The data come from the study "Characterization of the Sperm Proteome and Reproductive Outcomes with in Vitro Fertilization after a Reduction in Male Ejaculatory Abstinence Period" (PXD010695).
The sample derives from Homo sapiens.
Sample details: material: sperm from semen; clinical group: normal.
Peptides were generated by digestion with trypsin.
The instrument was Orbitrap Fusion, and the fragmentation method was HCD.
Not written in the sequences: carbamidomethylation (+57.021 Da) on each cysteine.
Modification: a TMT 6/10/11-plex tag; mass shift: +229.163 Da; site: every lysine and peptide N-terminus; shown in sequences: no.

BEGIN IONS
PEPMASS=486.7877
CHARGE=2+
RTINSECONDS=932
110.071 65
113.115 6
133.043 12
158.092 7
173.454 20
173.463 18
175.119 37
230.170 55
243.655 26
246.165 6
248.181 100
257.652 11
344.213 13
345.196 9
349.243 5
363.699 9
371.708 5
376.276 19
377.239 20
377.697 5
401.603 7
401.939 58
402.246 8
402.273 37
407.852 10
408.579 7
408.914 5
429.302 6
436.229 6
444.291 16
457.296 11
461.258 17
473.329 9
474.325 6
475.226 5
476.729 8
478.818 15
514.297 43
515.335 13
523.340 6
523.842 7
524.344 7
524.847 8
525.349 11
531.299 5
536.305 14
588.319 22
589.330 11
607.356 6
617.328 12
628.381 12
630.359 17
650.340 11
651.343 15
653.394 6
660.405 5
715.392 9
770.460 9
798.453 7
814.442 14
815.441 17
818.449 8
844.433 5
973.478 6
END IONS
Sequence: DVSGPLR
Probability correct: 85%
Other possibilities: nothing close
Modified residues: only the fixed ones | Elemental formula: C39[13C]4H74N11[15N]O13 | Monoisotopic mass: 971.5603 Da | Error: +0.6 ppm | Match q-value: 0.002 | Protein: Na(+)/H(+) exchange regulatory cofactor NHE-RF2 (NHERF2, Q15599) | Taxon: Homo sapiens | Neutral mass: 971.561 Da | Stretches of unproven order: V2-S3, P5-L6
Peak annotations: 158.092 [y1-NH3]; 175.119 [y1]; 230.170 [tag ion]; 345.196 [b1]; 531.299 [b3]; 588.319 [b4]; 628.381 [y6]; 770.460 [a6]; 798.453 [b6]